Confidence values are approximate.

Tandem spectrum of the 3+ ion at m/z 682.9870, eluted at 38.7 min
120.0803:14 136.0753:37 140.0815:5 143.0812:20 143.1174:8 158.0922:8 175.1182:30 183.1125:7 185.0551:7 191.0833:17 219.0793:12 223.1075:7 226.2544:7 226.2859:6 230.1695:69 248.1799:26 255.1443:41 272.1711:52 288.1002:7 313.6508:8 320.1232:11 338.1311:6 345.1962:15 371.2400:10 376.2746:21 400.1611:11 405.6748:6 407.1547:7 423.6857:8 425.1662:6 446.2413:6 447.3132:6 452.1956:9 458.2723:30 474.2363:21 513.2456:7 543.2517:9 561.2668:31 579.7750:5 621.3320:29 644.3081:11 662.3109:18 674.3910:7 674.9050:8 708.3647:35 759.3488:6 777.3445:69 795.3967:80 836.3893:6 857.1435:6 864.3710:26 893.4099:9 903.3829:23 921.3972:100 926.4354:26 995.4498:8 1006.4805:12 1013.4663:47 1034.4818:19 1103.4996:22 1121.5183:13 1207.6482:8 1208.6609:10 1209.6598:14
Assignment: (tmt)-DESTDSGLSMSSYSVPR
ID confidence: confident, 99%
Other possibilities: -
Modifications: a TMT 6/10/11-plex tag on the N-terminus; Molecular formula: C81[13C]4H136N21[15N]O34S; Monoisotopic mass: 2045.9415 Da; Precursor mass error: -1.1 ppm; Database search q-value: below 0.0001; Source protein: Transcriptional coactivator YAP1 (YAP1, P46937); Location: 395-411; Measured neutral mass: 2045.939 Da
Fragment ions: 175.1182 y1+, 272.1711 y2+, 371.2400 y3+, 458.2723 y4+, 621.3320 y5+, 708.3647 y6+, 795.3967 y7+, 926.4354 y8+, 1013.4663 y9+, 345.1962 b1+, 474.2363 b2+, 561.2668 b3+, 662.3109 b4+, 777.3445 b5+, 864.3710 b6+, 921.3972 b7+, 1034.4818 b8+, 1121.5183 b9+, 158.0922 y1-NH3+, 255.1443 y2-NH3+, 995.4498 y9-H2O+, 644.3081 b4-H2O+, 903.3829 b7-H2O+, 1103.4996 b9-H2O+, 446.2413 a2+, 1006.4805 a8+, 191.0833 internal SM-CO, 219.0793 internal SM, 320.1232 internal SSY-H2O, 338.1311 internal SSY, 425.1662 internal SSYS, 136.0753 immonium Y, 230.1695 tag ion

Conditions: The analysed material came from Homo sapiens. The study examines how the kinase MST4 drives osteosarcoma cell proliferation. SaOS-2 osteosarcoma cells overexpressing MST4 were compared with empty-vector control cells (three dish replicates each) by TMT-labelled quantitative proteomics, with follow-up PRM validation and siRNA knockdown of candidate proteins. The sample: strain: SaOS-2; material: osteosarcoma cells; tmt mix: MST4 overexpression and empty vector control, three replicates each. Peptides were generated by digestion with trypsin. Note that the data were acquired on Orbitrap Fusion with HCD fragmentation.